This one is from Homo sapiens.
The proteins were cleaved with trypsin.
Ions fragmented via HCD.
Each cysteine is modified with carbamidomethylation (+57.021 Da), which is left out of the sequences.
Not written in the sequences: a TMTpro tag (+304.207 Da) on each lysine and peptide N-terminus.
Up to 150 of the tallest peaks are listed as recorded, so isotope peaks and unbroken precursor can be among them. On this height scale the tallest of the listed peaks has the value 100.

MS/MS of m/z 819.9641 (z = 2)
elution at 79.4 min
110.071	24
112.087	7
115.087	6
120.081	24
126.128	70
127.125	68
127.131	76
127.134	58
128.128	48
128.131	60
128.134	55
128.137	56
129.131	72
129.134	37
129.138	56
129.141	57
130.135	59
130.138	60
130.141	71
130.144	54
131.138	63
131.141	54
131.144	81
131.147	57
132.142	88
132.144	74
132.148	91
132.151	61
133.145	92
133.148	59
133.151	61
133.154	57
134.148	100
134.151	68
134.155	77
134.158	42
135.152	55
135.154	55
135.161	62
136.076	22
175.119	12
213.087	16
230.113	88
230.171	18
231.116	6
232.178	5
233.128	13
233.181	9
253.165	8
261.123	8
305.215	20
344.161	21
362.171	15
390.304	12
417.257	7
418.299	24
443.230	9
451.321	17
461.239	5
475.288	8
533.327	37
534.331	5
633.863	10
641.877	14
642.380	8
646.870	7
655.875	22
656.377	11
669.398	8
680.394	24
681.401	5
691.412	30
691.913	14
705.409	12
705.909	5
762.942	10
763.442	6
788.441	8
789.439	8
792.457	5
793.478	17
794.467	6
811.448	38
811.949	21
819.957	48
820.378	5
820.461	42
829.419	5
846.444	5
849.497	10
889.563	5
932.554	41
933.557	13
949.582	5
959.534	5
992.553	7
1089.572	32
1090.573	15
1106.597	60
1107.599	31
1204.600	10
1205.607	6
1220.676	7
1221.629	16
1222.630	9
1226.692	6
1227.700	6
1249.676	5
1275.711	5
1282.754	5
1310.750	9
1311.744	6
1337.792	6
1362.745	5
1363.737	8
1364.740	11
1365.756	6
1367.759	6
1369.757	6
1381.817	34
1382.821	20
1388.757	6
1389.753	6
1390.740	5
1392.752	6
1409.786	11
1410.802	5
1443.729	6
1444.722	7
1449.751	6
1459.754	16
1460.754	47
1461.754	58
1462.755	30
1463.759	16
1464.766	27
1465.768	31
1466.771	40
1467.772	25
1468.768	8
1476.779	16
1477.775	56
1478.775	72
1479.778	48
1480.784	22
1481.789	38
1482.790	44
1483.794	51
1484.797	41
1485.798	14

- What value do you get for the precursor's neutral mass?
  From (m/z − 1.00728) × 2 we get 1637.914 Da.

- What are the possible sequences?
  LDFLRPYTVPN
Confidence: 0.99
Next best: none in contention

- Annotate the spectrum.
  imm(R-NH3) = 112.087, imm(F) = 120.081, tag reporter = 126.128, tag reporter = 127.125, tag reporter = 127.131, tag reporter = 127.134, tag reporter = 128.128, tag reporter = 128.131, tag reporter = 128.134, tag reporter = 128.137, tag reporter = 129.131, tag reporter = 129.134, tag reporter = 129.138, tag reporter = 129.141, tag reporter = 130.135, tag reporter = 130.138, tag reporter = 130.141, tag reporter = 130.144, tag reporter = 131.138, tag reporter = 131.141, tag reporter = 131.144, tag reporter = 131.147, tag reporter = 132.142, tag reporter = 132.144, tag reporter = 132.148, tag reporter = 132.151, tag reporter = 133.145, tag reporter = 133.148, tag reporter = 133.151, tag reporter = 133.154, tag reporter = 134.148, tag reporter = 134.151, tag reporter = 134.155, tag reporter = 134.158, tag reporter = 135.152, tag reporter = 135.154, tag reporter = 135.161, imm(Y) = 136.076, y2-NH3 = 213.087, y2 = 230.113, y2 13C = 231.116, whole tag = 305.215, internal PYT-H2O = 344.161, internal PYT = 362.171, a1 = 390.304, b1 = 418.299, internal PYTV = 461.239, b5(2+) = 475.288, b2 = 533.327, b2 13C = 534.331, b8-H2O(2+) = 646.870, b8(2+) = 655.875, b8(2+) 13C = 656.377, b3 = 680.394, b3 13C = 681.401, b9(2+) = 705.409, b9(2+) 13C = 705.909, b4 = 793.478, p-NH3(2+) = 811.448, p-NH3(2+) 13C = 811.949, p(2+) = 819.957, p(2+) 13C = 820.461, y7-NH3 = 829.419, y7 = 846.444, b5-NH3 = 932.554, b5-NH3 13C = 933.557, b5 = 949.582, y8 = 959.534, y9-NH3 = 1089.572, y9-NH3 13C = 1090.573, y9 = 1106.597, y9 13C = 1107.599, y10-NH3 = 1204.600, y10-NH3 13C = 1205.607, y10 = 1221.629, y10 13C = 1222.630, a8 = 1282.754, b8 = 1310.750, b8 13C = 1311.744

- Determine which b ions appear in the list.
  b1, b2, b3, b4, b5, b8 and b9.

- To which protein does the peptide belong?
  Proteasome subunit beta type-7 (PSMB7, Q99436), residues 226 to 236.

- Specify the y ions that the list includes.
  y2, y7, y8, y9 and y10.

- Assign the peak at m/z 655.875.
  m/z 655.875 corresponds to b8(2+), i.e. the first 8 residues (LDFLRPYT), charge 2+.